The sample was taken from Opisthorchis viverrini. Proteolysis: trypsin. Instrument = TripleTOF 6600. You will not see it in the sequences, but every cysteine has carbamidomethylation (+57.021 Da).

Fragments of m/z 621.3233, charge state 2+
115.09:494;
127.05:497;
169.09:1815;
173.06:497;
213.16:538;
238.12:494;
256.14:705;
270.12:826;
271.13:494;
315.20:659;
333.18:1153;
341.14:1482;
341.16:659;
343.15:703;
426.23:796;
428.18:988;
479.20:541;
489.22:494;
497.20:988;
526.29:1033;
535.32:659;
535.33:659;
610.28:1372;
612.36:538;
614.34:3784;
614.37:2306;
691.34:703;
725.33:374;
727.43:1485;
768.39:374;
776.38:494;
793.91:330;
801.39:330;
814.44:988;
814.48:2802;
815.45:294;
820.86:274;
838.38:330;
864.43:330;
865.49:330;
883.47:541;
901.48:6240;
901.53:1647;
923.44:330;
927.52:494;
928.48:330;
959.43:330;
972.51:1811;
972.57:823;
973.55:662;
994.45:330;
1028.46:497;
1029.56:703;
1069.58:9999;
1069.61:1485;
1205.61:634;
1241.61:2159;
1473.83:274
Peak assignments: 173.06 = b2; 333.18 = y3; 341.14 = b4; 428.18 = b5; 497.20 = b6-H2O; 526.29 = y11-H2O 2+; 610.28 = b7-H2O; 727.43 = y7; 814.48 = y8; 901.48 = y9; 1069.58 = y11
Match: GDPASSIPLAGEK
Est. probability: 90%
Molecular formula: C53H88N14O20
Mass error: +1.7 ppm
Matched intensity: 44%
Backbone bonds with an ion: 5 of 12
Measured neutral mass: 1240.632 Da
Order not shown by the fragments: G1-D2, P3-A4, I7-A10, G11-K13